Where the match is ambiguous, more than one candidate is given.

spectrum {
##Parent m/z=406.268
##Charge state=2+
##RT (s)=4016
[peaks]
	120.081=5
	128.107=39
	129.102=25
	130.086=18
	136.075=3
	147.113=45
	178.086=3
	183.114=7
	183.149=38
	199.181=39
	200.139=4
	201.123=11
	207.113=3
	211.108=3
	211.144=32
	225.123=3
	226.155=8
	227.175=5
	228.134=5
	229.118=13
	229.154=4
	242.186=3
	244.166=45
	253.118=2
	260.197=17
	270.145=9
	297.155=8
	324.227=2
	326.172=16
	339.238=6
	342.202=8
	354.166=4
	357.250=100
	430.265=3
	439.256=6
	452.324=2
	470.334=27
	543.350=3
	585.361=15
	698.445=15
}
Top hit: ILDLPLK
Confidence: 0.99
Elemental formula: C39H70N8O10; Theoretical neutral mass: 810.5215 Da; Intensity explained: 73%; Backbone bonds with an ion: 6 of 6; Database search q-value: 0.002; Source protein: Uncharacterized protein (TDE_1128, Q73NM4); Residues: 9-15; Protein's organism: Treponema denticola
Peaks accounted for: {"129.102": "y1-H2O", "130.086": "y1-NH3", "147.113": "y1", "183.149": "int(LP-CO)", "199.181": "a2", "201.123": "int(LD-CO)", "211.144": "int(LP)", "227.175": "b2", "229.118": "int(LD)", "242.186": "y2-H2O", "260.197": "y2", "324.227": "int(LPL)", "326.172": "int(DLP)", "339.238": "y3-H2O", "342.202": "b3", "357.250": "y3", "439.256": "int(LDLP)", "452.324": "y4-H2O", "470.334": "y4", "585.361": "y5", "698.445": "y6"}

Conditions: Organism: Treponema denticola ATCC 35405. Sample details: strain: ATCC 35405. Proteins were proteolysed with trypsin. The instrument in this experiment was Q Exactive.